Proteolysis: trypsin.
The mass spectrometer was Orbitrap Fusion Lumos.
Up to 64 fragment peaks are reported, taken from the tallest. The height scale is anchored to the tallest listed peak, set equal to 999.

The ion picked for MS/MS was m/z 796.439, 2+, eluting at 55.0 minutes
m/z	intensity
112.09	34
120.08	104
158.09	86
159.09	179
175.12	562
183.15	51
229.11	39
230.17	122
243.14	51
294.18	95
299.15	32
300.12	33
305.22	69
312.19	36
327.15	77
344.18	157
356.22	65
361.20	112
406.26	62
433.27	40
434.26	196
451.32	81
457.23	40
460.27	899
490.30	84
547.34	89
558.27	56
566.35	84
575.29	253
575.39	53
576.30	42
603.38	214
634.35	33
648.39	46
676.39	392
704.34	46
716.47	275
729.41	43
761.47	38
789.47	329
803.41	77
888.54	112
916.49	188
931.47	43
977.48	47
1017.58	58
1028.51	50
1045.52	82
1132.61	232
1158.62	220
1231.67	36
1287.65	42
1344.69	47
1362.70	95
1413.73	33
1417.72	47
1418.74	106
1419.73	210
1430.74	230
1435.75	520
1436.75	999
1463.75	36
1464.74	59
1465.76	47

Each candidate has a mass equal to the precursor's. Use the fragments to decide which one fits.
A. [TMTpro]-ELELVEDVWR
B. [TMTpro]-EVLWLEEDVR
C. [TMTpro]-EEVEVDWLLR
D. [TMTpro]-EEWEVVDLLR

A
Matched b and y ions by option: 17 for A, 3 for B, 3 for C and 4 for D.

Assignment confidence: high, 99%
Explained peaks: 112.09 immonium R-NH3 | 158.09 y1-NH3 | 159.09 immonium W | 175.12 y1 | 243.14 int. LE | 305.22 whole tag | 344.18 y2-NH3 | 356.22 int. LEL | 361.20 y2 | 406.26 a1 | 434.26 b1 | 457.23 int. LVED | 460.27 y3 | 547.34 b2 | 558.27 y4-NH3 | 575.29 y4 | 648.39 a3 | 676.39 b3 | 704.34 y5 | 761.47 a4 | 789.47 b4 | 803.41 y6 | 888.54 b5 | 916.49 y7 | 1017.58 b6 | 1028.51 y8-NH3 | 1045.52 y8 | 1132.61 b7 | 1158.62 y9 | 1231.67 b8